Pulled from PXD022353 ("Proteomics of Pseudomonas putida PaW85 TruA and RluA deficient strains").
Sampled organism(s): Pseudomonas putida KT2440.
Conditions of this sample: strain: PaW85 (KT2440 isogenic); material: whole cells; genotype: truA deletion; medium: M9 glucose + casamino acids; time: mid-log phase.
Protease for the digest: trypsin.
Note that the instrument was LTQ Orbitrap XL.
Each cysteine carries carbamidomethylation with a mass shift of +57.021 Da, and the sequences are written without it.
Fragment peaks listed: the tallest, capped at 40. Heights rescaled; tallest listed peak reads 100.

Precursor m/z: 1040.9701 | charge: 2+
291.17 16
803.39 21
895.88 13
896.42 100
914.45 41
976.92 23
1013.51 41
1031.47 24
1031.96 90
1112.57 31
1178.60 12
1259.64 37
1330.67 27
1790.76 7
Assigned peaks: y3 +GSK (291.17), y8 (914.45), y9 +V (1013.51), y10 +V (1112.57), y11 +F (1259.64), y12 +A (1330.67), y15²⁺ +GSM (803.39), y17²⁺ +GE (896.42), b17 (1790.76), b17²⁺ (895.88), parent-H2O²⁺ (1031.96)
Candidates, best first:
1. SSDGEGSMAFVVTHRNDGSK (highly likely, 90%)
Mods: none; Error: -1.1 ppm; Explained intensity: 88%; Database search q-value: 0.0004